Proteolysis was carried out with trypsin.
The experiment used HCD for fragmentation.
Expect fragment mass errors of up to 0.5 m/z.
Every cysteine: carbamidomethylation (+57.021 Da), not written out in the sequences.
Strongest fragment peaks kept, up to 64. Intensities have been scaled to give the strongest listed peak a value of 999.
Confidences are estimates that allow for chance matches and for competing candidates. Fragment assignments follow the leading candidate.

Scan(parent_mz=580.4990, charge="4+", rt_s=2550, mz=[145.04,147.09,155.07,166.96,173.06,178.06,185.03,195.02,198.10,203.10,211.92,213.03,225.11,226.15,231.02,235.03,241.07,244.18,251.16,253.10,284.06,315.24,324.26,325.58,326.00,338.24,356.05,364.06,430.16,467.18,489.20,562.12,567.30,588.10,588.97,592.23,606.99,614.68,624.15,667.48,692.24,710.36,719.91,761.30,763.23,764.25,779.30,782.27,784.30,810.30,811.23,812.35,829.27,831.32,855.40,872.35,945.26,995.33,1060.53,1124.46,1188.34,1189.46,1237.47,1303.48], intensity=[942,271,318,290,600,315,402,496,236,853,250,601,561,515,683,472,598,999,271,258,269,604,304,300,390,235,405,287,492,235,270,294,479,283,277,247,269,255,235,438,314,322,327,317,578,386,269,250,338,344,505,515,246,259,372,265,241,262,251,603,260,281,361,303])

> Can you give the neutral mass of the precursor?
Neutral mass: 2317.967 Da; formula: (m/z − 1.00728) × 4.

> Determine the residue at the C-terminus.
The residue is lysine (K).

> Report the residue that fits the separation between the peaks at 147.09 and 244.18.
For a gap of 97.09, the match is proline (P), with residue mass 97.05.

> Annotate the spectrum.
y2 244.18
a2 145.04
y3 315.24
y19++ 1124.46
b2 173.06
y13++ 763.23
y4 430.16
y5 567.30
y12++ 719.91
b2-H2O 155.07
y1 147.09
b3-H2O or y5++ 284.06
y15+++ 592.23
y16++ or b16++ 945.26

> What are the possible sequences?
ATEEDFTSHIESEEM[+15.9949]HDAPK
Conf.: 98%